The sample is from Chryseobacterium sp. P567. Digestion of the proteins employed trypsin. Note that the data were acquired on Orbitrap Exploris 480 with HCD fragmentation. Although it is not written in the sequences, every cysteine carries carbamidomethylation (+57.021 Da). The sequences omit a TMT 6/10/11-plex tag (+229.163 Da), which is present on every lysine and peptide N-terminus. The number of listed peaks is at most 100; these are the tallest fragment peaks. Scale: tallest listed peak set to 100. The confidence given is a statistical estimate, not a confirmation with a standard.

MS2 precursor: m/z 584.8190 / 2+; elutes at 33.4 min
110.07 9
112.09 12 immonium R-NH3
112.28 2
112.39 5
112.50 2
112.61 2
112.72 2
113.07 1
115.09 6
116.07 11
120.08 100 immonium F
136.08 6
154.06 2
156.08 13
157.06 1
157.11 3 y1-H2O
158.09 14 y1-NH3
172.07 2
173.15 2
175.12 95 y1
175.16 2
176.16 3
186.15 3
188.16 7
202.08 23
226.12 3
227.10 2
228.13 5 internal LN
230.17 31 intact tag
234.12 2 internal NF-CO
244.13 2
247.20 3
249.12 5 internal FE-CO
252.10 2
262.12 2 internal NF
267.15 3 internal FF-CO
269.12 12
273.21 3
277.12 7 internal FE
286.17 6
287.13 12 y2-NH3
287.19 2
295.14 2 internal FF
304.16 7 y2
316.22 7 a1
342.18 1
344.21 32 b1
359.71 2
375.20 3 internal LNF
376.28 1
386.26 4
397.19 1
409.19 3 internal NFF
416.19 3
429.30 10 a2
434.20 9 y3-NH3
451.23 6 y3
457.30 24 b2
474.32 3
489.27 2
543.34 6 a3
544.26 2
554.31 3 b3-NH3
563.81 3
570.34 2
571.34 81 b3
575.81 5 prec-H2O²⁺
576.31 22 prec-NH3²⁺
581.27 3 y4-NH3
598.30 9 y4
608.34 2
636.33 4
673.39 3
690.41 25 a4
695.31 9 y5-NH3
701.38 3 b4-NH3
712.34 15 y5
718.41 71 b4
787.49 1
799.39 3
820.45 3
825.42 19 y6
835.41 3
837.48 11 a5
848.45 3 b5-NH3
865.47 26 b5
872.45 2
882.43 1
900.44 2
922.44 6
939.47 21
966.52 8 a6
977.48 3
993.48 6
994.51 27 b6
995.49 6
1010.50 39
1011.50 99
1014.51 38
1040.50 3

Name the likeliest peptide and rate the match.
#1 NLNFFER	confident, 99%